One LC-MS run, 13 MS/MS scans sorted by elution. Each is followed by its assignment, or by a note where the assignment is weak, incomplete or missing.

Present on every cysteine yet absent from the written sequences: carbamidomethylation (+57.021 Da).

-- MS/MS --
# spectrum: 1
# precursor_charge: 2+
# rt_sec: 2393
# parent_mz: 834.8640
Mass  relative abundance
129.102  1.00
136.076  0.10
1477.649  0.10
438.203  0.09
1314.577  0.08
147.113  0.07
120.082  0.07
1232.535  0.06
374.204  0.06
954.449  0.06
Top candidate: KYEDDFSAGAFSGM(ox)K
Match confidence: uncertain
Precursor neutral mass: 1667.713 Da
Annotated peaks:
147.11  y1
438.20  y4
129.10  y1-H2O
374.20  y4-CH4SO
120.08  imm F
136.08  imm Y

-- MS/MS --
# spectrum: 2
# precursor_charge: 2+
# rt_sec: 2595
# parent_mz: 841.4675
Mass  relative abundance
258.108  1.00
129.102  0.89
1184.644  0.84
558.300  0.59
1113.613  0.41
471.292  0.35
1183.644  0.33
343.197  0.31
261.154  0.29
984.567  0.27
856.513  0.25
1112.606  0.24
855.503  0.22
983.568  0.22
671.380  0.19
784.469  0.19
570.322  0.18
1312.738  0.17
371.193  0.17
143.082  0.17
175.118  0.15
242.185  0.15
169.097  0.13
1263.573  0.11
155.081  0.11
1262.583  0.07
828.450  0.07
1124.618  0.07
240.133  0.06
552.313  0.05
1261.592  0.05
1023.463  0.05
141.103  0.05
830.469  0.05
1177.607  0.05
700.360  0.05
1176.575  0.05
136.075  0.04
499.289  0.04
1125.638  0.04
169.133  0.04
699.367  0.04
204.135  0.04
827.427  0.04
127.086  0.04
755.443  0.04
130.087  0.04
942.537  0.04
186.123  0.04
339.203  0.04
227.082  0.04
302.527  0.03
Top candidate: AADLKAEQALLPASGAR
Match confidence: secure
Modified residues: none | Elemental formula: C72H124N22O24 | Precursor neutral mass: 1680.920 Da | Stretches of unproven order: P12-A16
Annotated peaks:
175.12  y1
558.30  y6
671.38  y7
784.47  y8
855.50  y9
983.57  y10
1112.61  y11
1183.64  y12
143.08  b2
258.11  b3
371.19  b4
499.29  b5
570.32  b6
699.37  b7
827.43  b8
552.31  b6-H2O
343.20  a4
471.29  a5
141.10  int(PA-CO)
169.10  int(PA)
242.19  int(LK)
856.51  y9 M+1
984.57  y10 M+1

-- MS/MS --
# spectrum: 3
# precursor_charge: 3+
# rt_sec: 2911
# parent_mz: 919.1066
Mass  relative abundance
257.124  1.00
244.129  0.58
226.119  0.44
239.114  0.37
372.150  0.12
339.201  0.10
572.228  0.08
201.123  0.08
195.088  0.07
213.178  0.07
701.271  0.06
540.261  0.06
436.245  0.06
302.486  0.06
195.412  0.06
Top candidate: IDKPGTFHTLWSGDRTEIEAEDTH
Match confidence: uncertain
Precursor neutral mass: 2754.298 Da
Annotated peaks:
257.12  y2
372.15  y3
572.23  y5
701.27  y6
239.11  y2-H2O
339.20  b3-H2O
201.12  a2
244.13  int(DK)

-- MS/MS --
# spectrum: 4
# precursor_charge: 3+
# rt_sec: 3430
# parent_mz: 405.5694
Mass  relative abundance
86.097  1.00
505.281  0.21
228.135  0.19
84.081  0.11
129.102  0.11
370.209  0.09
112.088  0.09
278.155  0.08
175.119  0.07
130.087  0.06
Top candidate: VQAAGAVIGAVMK
Match confidence: probable
Modified residues: none | Elemental formula: C53H95N15O15S | Precursor neutral mass: 1213.686 Da | Stretches of unproven order: V1-Q2, G5-I8, G9-V11, M12-K13
Annotated peaks:
278.16  y2
505.28  y5
228.14  b2
370.21  b4
129.10  y1-H2O
130.09  y1-NH3
84.08  imm K-NH3
86.10  imm L/I

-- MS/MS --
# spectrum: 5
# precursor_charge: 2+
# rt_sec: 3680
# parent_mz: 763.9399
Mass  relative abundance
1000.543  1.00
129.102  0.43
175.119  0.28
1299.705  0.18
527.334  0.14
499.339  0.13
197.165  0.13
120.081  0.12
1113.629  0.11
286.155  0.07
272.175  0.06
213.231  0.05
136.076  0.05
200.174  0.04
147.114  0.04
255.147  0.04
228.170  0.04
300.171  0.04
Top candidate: KVWLPSGGSLVIDR
Match confidence: probable
Modified residues: none | Elemental formula: C70H115N19O19 | Precursor neutral mass: 1525.865 Da | Stretches of unproven order: K1-V2, P5-D13
Annotated peaks:
175.12  y1
1000.54  y10
1113.63  y11
1299.71  y12
228.17  b2
527.33  b4
200.17  a2
499.34  a4
272.18  int(WL-CO)
286.16  int(VW)
300.17  int(WL)

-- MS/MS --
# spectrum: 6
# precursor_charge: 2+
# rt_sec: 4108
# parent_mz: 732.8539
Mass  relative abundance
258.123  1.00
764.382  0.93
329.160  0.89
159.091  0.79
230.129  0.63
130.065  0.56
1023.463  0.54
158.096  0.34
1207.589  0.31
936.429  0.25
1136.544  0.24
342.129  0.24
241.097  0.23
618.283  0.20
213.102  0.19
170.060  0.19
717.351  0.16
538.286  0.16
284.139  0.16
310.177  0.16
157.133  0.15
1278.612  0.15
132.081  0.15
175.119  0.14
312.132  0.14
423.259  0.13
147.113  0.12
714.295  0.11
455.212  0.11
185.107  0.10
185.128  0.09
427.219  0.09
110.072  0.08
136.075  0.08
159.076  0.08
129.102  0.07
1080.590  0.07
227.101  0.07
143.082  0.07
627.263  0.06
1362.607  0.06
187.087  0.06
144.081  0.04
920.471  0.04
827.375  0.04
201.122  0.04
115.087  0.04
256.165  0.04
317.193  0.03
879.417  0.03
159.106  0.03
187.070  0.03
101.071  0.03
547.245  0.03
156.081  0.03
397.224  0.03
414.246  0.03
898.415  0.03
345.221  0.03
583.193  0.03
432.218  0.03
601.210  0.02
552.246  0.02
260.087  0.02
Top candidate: WAALSGDPEDIYK
Match confidence: secure
Modified residues: none | Elemental formula: C67H97N15O22 | Precursor neutral mass: 1463.693 Da | Stretches of unproven order: G6-D7, P8-E9
Annotated peaks:
147.11  y1
310.18  y2
423.26  y3
538.29  y4
764.38  y6
936.43  y8
1023.46  y9
1136.54  y10
1207.59  y11
1278.61  y12
258.12  b2
329.16  b3
129.10  y1-H2O
230.13  a2
115.09  int(AA-CO)
143.08  int(AA)
157.13  int(AL-CO)
185.13  int(AL)
201.12  int(LS)
227.10  int(PE)
256.17  int(AAL)
260.09  int(SGD)
342.13  int(DPE)
455.21  int(PEDI)
136.08  imm Y
159.09  imm W

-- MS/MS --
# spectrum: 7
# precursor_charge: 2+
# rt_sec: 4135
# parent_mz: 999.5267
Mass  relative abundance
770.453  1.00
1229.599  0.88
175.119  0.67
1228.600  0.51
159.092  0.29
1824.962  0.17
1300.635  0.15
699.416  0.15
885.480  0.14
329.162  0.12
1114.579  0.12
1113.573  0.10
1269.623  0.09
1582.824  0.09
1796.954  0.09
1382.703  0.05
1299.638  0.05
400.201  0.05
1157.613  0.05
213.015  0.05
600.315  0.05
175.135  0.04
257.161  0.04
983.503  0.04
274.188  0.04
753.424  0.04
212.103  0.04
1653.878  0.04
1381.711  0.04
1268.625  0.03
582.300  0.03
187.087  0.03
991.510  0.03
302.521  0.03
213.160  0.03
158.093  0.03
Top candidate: AAWASLIERDDAPNTIVR
Match confidence: probable
Modified residues: none | Elemental formula: C87H140N26O28 | Precursor neutral mass: 1997.039 Da | Stretches of unproven order: A1-W3, S5-L6, I7-D10, P13-I16
Annotated peaks:
175.12  y1
274.19  y2
699.42  y6
770.45  y7
885.48  y8
329.16  b3
400.20  b4
600.32  b6
1113.57  b10
1228.60  b11
1299.64  b12
158.09  y1-NH3
257.16  y2-NH3
753.42  y7-NH3
1268.63  y11-NH3
1381.71  y12-NH3
582.30  b6-H2O
212.10  int(PN)
213.16  int(IV)
159.09  imm W
1114.58  b10 M+1
1382.70  y12-NH3 M+1

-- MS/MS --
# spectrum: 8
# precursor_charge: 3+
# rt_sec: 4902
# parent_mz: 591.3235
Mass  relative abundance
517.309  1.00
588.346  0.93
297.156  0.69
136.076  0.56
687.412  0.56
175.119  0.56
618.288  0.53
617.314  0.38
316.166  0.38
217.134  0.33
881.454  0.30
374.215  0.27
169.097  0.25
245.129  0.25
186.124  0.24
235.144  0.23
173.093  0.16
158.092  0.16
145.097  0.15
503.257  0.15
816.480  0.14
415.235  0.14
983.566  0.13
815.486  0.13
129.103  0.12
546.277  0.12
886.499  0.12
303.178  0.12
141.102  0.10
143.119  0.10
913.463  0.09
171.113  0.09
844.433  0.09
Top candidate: ATPFAVMAPAQVAGSVVR
Match confidence: probable
Modified residues: none | Elemental formula: C79H130N22O22S | Precursor neutral mass: 1770.949 Da | Stretches of unproven order: A1-T2, P3-A8, G14-V17
Annotated peaks:
175.12  y1
517.31  y5
588.35  y6
687.41  y7
815.49  y8
886.50  y9
983.57  y10
173.09  b2
158.09  y1-NH3
145.10  a2
141.10  int(AP-CO)
143.12  int(AV-CO)
169.10  int(AP)
171.11  int(AV)
217.13  int(PF-CO)
245.13  int(PF)
297.16  int(PAQ)
316.17  int(PFA)
415.24  int(PFAV)
546.28  int(PFAVM)
617.31  int(PFAVMA)

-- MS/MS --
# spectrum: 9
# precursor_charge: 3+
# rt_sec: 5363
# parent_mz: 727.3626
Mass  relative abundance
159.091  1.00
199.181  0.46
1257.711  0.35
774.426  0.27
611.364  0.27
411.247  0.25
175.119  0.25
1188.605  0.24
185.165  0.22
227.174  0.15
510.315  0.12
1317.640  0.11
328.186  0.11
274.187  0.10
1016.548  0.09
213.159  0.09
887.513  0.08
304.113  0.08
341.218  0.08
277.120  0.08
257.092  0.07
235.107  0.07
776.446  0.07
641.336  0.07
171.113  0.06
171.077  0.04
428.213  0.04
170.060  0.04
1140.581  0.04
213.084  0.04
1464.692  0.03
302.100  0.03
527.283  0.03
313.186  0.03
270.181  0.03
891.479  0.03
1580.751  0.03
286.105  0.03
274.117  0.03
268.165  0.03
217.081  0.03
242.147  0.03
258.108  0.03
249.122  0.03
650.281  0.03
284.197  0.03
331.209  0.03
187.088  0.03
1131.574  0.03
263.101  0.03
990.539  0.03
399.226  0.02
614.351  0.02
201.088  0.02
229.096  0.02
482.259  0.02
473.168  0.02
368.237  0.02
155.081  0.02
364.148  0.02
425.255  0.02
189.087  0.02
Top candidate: LLWSTDFEGDELYTVHVR
Match confidence: secure
Modified residues: none | Elemental formula: C100H146N24O31 | Precursor neutral mass: 2179.066 Da | Stretches of unproven order: W3-D6
Annotated peaks:
175.12  y1
274.19  y2
411.25  y3
510.32  y4
611.36  y5
774.43  y6
887.51  y7
1016.55  y8
1131.57  y9
1188.61  y10
1317.64  y11
1464.69  y12
227.17  b2
199.18  a2
171.08  int(ST-H2O)
189.09  int(ST)
217.08  int(TD)
235.11  int(DF-CO)
249.12  int(FE-CO)
263.10  int(DF)
274.12  int(WS)
277.12  int(FE)
286.11  int(STD-H2O)
302.10  int(EGD)
304.11  int(STD)
364.15  int(TDF)
159.09  imm W

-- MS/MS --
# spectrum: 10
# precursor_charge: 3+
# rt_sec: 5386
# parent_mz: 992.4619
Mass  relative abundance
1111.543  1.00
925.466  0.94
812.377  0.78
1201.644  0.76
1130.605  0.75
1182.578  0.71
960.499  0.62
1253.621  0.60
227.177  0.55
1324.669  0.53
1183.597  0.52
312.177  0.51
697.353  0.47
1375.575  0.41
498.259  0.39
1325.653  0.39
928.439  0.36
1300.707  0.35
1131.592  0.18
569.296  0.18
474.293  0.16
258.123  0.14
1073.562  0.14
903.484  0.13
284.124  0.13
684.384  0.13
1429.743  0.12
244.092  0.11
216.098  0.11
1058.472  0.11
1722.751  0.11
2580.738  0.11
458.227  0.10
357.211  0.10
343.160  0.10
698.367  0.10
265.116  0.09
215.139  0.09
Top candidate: ATETFDQGHATSEYLAAAWLDQAWHR
Match confidence: probable
Modified residues: none | Elemental formula: C133H187N37O42 | Precursor neutral mass: 2974.364 Da | Stretches of unproven order: A1-A10, T11-E13, Y14-L15, H25-R26
Annotated peaks:
312.18  y2
498.26  y3
569.30  y4
697.35  y5
812.38  y6
925.47  y7
1111.54  y8
1182.58  y9
1253.62  y10
1324.67  y11
1058.47  b10
1375.58  b13
1722.75  b16
284.12  b3-H2O
216.10  int(DQ-CO)
244.09  int(DQ)
258.12  int(AW)

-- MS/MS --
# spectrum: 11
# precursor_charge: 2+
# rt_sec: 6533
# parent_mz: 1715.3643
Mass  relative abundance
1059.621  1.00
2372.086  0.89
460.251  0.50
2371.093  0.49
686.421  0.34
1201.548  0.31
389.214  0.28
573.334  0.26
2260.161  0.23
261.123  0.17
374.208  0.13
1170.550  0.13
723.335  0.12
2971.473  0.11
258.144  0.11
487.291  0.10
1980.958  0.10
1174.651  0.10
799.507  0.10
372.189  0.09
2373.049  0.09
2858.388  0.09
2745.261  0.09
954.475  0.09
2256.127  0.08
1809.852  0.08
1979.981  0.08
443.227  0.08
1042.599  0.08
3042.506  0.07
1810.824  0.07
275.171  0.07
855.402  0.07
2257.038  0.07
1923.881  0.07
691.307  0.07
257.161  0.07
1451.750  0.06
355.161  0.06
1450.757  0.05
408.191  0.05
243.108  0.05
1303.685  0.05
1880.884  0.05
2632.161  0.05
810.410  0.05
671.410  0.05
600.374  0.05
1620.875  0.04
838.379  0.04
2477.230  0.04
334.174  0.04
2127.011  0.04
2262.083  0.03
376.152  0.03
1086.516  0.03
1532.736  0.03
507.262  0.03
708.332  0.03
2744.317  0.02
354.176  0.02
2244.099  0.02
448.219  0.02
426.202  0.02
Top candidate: GYINPYFVTDPERQEAVFEDPYILIANQK
Match confidence: uncertain
Alternative assignments: GYLNPYFVTDPERQEAVFEDPYILIANQK - uncertain
I/L variants: identical fragment masses.
Precursor neutral mass: 3428.714 Da
Annotated peaks (first sequence):
275.17  y2
389.21  y3
460.25  y4
573.33  y5
686.42  y6
799.51  y7
1059.62  y9
1174.65  y10
1303.69  y11
1450.76  y12
1620.88  y14
2260.16  y19
334.17  b3
448.22  b4
708.33  b6
855.40  b7
954.48  b8
1170.55  b10
1809.85  b15
1880.88  b16
1979.98  b17
2127.01  b18
2371.09  b20
2744.32  b23
257.16  y2-H2O
258.14  y2-NH3
372.19  y3-NH3
443.23  y4-NH3
1042.60  y9-NH3
691.31  b6-NH3
838.38  b7-NH3
243.11  int(NQ)
261.12  int(PY)
374.21  int(PYI)
376.15  int(DPY)
408.19  int(PYF)
487.29  int(PYIL)
507.26  int(PYFV)
600.37  int(PYILI)
671.41  int(PYILIA)
723.34  int(PYFVTD)
1451.75  y12 M+1
2372.09  b20 M+1

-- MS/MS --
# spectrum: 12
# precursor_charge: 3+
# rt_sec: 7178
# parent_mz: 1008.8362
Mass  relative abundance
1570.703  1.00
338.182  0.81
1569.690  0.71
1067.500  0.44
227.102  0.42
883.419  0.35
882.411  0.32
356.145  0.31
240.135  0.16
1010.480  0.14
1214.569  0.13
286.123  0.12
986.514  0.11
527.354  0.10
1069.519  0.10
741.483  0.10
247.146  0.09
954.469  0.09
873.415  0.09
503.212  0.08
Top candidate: ATMLAAGEAGLIGLSVPEEFGGAGMLQDYR
Match confidence: probable
Modified residues: none | Elemental formula: C132H210N34O43S2 | Precursor neutral mass: 3023.487 Da | Stretches of unproven order: A1-G10, I12-V16, P17-E19, G22-A23, G24-D28, Y29-R30
Annotated peaks:
338.18  y2
882.41  y7
1010.48  y9
1067.50  y10
1214.57  y11
1569.69  y14
873.42  b10
986.51  b11
954.47  y18-H2O 2+
286.12  b3-H2O
227.10  int(PE)
356.15  int(PEE)
503.21  int(PEEF)
883.42  y7 M+1
1570.70  y14 M+1

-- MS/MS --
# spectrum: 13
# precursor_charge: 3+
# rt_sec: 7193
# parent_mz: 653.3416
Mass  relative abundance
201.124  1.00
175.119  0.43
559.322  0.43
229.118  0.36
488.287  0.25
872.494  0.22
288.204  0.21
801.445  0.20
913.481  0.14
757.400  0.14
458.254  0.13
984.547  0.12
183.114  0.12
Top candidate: DLDALSTEQLAELAAEIR
Match confidence: probable
Modified residues: none | Elemental formula: C83H140N22O32 | Precursor neutral mass: 1957.003 Da | Stretches of unproven order: D1-L2, D3-L10, E12-L13, A15-E16
Annotated peaks:
175.12  y1
288.20  y2
488.29  y4
559.32  y5
801.45  y7
872.49  y8
229.12  b2
913.48  y17-NH3 2+
201.12  a2

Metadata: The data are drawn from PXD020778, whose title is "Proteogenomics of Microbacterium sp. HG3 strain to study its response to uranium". The material is from Microbacterium sp. Conditions of this sample: strain: HG3. The proteins underwent trypsin digestion. The peptides were measured on Q Exactive HF.